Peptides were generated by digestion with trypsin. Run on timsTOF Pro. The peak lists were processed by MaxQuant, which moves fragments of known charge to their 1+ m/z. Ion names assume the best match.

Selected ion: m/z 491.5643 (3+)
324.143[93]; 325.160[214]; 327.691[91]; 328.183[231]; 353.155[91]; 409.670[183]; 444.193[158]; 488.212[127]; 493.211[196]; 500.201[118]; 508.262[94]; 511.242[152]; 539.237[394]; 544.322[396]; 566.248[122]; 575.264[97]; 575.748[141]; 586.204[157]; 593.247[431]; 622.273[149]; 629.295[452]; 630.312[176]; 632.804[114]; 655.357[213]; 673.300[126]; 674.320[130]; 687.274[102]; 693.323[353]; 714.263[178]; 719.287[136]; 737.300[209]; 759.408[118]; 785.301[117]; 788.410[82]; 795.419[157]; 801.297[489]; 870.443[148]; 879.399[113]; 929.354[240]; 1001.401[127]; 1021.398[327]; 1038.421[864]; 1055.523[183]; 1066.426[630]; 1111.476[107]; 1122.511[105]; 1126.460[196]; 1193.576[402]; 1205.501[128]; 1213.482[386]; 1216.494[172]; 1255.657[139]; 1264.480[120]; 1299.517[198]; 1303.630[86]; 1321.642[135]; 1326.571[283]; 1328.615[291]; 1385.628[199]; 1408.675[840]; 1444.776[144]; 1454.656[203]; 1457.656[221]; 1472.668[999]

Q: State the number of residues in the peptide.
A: 12 residues long.

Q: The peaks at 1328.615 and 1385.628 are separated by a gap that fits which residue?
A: Observed difference: 57.013. Matching residue: glycine (G). Residue mass: 57.021.

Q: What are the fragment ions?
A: 544.322 (y4), 629.295 (y9++), 1328.615 (y10 +A), 1385.628 (y11 +G), 693.323 (y11++), 353.155 (b4), 539.237 (b5 +W), 801.297 (b7 +M(ox)D), 929.354 (b8 +Q), 1066.426 (b9 +H), 1213.482 (b10 +F), 1326.571 (b11 +L), 655.357 (y5-NH3), 328.183 (y5-NH3++), 870.443 (y7-CH4SO), 1193.576 (y9-CH4SO), 1321.642 (y11-CH4SO), 622.273 (b6-CH4SO), 737.300 (b7-CH4SO), 325.160 (a4), 511.242 (a5), 1038.421 (a9), 1472.668 (precursor), 586.204 (internal HWM(ox)D)

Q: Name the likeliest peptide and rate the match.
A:
- SGAHWM(ox)DQHFLK	0.99

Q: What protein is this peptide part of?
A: Glucose-6-phosphate isomerase (Gpi, P06745), residues 298 to 309 (not unique: other genes encoding it, 1).

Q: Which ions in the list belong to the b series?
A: b4, b5, b7, b8, b9, b10 and b11.